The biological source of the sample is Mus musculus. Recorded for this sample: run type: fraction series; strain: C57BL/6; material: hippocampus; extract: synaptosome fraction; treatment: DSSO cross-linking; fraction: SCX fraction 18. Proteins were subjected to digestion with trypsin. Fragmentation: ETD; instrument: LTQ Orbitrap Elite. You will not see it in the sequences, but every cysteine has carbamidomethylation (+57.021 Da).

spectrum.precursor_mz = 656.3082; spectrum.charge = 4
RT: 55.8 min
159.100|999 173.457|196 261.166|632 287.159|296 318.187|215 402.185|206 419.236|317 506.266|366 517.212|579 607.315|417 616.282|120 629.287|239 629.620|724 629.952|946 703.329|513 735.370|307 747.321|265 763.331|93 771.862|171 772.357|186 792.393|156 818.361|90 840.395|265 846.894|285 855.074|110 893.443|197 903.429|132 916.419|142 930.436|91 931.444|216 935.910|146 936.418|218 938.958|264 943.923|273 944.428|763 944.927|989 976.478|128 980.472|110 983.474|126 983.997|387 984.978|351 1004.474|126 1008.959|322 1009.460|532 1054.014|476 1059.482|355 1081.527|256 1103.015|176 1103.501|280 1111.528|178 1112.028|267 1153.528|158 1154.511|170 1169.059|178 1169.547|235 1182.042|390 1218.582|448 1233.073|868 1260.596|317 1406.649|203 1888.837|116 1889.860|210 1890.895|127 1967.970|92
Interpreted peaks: z1+ +R at 159.10, z2+ +Q at 287.16, z3+ +D at 402.19, z4+ +D at 517.21, z5+ +V at 616.28, z6+ +M at 747.32, z7+ +A at 818.36, z8+ +L at 931.44, z13++ at 703.33, z14++ +H at 771.86, z17++ +TST at 916.42, z18+ +G at 1888.84, z18++ at 944.93, z19++ +Q at 1008.96, z21++ +ST at 1103.02, z22++ +T at 1153.53, z23++ +G at 1182.04, z24+++ +R at 840.40, c2+ +SR at 261.17, c3+ +G at 318.19, c4+ +T at 419.24, c5+ +S at 506.27, c6+ +T at 607.32, c7+ +Q at 735.37, c8+ +G at 792.39, c9+ +T at 893.44, c10+ +S at 980.47, c11+ +T at 1081.53, c12+ +H at 1218.58, c17++ at 846.89, c18++ +L at 903.43, c19++ +A at 938.96, c20++ +M at 1004.47, c21++ +V at 1054.01, c22++ +D at 1111.53, c24++ +DQ at 1233.07, z13+H+ at 1406.65, z18+H+ at 1889.86, z14++ M+1 at 772.36, z19++ M+1 at 1009.46, c22++ M+1 at 1112.03
Possible sequences: {"SRGTSTQGTSTHASSTQLAMVDDQR": "99%"}
PTMs: none
Formula: C102H172N36O43S
Share of listed intensity explained: 67%
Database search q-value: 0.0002
Protein match: Frizzled-3 (Fzd3, Q61086)
Location: 548-572
Precursor neutral mass: 2621.204 Da
Residues the ladder does not order: A13-Q17